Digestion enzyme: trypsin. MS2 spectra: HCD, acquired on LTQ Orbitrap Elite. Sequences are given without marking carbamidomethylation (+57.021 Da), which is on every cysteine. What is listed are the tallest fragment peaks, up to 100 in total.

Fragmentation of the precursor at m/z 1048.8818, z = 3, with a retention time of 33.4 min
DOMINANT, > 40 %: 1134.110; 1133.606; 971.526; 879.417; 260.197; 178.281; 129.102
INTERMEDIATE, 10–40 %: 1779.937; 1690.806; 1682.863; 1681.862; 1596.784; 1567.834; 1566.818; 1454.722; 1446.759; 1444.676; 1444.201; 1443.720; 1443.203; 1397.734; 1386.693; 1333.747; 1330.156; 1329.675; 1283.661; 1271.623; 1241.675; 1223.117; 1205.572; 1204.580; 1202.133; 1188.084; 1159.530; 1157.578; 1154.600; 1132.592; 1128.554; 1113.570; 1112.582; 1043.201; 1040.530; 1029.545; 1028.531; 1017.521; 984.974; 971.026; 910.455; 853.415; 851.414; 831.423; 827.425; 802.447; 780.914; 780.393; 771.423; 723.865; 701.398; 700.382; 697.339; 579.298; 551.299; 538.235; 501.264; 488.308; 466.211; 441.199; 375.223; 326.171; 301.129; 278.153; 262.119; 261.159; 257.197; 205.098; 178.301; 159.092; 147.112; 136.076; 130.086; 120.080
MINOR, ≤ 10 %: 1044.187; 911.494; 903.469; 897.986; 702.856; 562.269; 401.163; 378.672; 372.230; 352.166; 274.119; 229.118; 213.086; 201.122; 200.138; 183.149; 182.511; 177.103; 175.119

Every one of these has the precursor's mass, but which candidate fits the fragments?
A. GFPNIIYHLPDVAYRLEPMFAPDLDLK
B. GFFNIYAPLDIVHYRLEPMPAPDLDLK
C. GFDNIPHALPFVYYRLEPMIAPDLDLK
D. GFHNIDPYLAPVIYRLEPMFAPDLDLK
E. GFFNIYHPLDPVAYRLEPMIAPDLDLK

E: GFFNIYHPLDPVAYRLEPMIAPDLDLK. b and y ions matched to peaks: 9 for A, 15 for B, 10 for C, 10 for D and 20 for E.

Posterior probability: 99%
Annotated peaks: y20^2 13C (1134.110), y2 (260.197), y17^2 13C (971.526), y20^2 (1133.606), y1-H2O (129.102), b7 (879.417), y1 (147.112), y17^2 (971.026), imm. F (120.080), y6 (700.382), b10 (1204.580), internal PLD (326.171), a7 (851.414), b4 (466.211), y7 (771.423), y10 (1112.582), internal PDLD (441.199), y4 (488.308), b5 (579.298), y21^2 (1202.133), b13-NH3 (1454.722), y22^2 (1283.661), b25^2 (1443.203), y1-NH3 (130.086), y3 (375.223), imm. Y (136.076), b21^2 (1223.117), a5 (551.299), b2 (205.098), parent-NH3^3 (1043.201), y18^2 (1028.531), b3 (352.166), b5-NH3 (562.269), a2 (177.103)